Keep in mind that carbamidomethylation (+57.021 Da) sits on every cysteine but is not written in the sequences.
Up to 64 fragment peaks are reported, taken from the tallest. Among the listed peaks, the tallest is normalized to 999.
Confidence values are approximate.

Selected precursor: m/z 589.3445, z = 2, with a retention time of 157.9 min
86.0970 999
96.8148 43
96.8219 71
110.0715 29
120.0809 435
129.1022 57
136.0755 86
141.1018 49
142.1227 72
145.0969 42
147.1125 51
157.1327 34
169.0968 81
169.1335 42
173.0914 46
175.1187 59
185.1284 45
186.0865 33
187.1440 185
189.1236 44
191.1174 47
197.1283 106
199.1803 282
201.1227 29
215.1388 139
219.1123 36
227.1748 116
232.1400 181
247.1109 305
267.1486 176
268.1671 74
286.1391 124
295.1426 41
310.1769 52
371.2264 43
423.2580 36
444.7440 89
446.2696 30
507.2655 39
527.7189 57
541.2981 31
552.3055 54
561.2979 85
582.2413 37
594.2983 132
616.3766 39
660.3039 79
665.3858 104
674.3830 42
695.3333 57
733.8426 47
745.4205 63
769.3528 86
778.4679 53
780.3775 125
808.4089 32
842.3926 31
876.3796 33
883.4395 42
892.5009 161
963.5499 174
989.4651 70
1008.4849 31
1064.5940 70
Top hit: LTANLIELYK
Chance of being right: 0.99
Mods: none
Molecular formula: C55H92N12O16
Monoisotopic mass: 1176.6754 Da
Error: -0.8 ppm
Share of listed intensity explained: 39%
Neutral mass: 1176.674 Da
Stretches of unproven order: none
Fragment matches: 86.0970 [L/I immonium], 187.1440 [a2], 963.5499 [y8], 892.5009 [y7], 215.1388 [b2], 197.1283 [b2-H2O], 665.3858 [y5], 136.0755 [Y immonium], 268.1671 [b3-H2O], 1064.5940 [y9], 129.1022 [y1-H2O], 552.3055 [y4], 778.4679 [y6], 310.1769 [y2], 147.1125 [y1], 423.2580 [y3]
Likely also present: LGDLWSFQGR (2+), giving 175.1187 [y1], 232.1400 [y2], 286.1391 [b3], 507.2655 [y4], 594.2983 [y5], 780.3775 [y6], 1008.4849 [y8]

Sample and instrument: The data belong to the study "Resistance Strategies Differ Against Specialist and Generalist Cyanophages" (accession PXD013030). Sample conditions: organism: Synechococcus; treatment: cyanophage infection. The protease used was trypsin. Run on Q Exactive, fragmented with HCD.